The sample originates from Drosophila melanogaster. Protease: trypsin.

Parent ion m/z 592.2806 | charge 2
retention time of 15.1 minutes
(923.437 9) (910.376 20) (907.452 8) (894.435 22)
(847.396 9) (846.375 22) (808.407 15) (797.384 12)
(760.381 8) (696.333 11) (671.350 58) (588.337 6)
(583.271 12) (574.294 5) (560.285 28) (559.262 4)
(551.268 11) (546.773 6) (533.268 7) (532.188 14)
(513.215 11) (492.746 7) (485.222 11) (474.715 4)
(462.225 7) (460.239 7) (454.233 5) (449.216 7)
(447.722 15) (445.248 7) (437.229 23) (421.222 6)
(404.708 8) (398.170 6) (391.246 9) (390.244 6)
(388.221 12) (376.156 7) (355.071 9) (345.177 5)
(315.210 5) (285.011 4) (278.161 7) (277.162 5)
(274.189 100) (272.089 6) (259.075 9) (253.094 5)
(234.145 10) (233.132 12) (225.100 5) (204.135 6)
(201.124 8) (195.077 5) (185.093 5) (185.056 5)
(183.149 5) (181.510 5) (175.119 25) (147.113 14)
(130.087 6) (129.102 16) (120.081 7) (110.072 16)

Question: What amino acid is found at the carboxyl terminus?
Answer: It is arginine (R).

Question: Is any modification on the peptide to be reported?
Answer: Reportable modification: yes; oxidation on M1.

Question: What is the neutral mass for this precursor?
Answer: 1182.547 Da = 2 × (m/z − 1.00728).

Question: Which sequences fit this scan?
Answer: M[Oxidation]IDHPQGDVR
Probability: 99%
Runners-up: none close

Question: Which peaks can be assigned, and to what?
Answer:
m/z 110.072: immonium H
m/z 175.119: y1
m/z 225.100: internal DH-CO
m/z 233.132: a2
m/z 253.094: internal DH
m/z 274.189: y2
m/z 376.156: b3
m/z 398.170: internal PQGD
m/z 404.708: y7^2
m/z 449.216: b4-CH4SO
m/z 462.225: y8^2
m/z 485.222: a4
m/z 513.215: b4
m/z 560.285: precursor-CH4SO^2
m/z 574.294: y5
m/z 583.271: precursor-H2O^2
m/z 671.350: y6
m/z 808.407: y7
m/z 846.375: b8-CH4SO
m/z 910.376: b8
m/z 923.437: y8

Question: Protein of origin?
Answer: FI03275p (CG32164-RA, B5RIL6), residues 752 to 761 (shared; other genes: 2).

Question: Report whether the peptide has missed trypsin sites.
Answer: No, none.

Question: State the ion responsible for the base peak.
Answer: What appears at m/z 274.189 is y2, namely the last 2 residues (VR), charge 1+.